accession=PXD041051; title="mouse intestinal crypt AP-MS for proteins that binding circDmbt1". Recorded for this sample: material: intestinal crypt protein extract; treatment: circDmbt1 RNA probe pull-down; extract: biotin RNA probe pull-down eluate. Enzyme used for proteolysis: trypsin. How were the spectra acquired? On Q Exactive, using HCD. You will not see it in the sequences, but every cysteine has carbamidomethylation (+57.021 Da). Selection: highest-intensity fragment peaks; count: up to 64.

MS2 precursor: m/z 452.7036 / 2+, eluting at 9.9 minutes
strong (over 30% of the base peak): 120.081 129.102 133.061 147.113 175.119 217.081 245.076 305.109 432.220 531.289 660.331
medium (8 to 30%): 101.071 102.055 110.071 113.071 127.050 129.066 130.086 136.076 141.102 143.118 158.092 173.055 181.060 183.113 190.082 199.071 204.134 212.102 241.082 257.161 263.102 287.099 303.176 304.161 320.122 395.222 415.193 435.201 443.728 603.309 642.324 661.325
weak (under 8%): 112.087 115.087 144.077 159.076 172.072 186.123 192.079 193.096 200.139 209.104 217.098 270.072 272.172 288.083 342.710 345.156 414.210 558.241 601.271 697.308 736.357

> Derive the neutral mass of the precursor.
Multiplying (m/z − 1.00728) by 2 gives a neutral mass of 903.393 Da.

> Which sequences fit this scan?
DEEVQER (very strong, 99%)

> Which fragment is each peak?
101.071 is imm Q | 102.055 is imm E | 112.087 is imm R-NH3 | 158.092 is y1-NH3 | 175.119 is y1 | 217.081 is a2 | 245.076 is b2 | 304.161 is y2 | 414.210 is y3-H2O | 415.193 is y3-NH3 | 432.220 is y3 | 531.289 is y4 | 642.324 is y5-H2O | 660.331 is y5

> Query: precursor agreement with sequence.
The computed m/z is 452.7040; the error is therefore -0.8 ppm.

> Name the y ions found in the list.
y1, y2, y3, y4 and y5.

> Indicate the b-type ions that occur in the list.
b2.

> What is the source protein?
Decapping and exoribonuclease protein (Dxo, O70348), residues 96 to 102.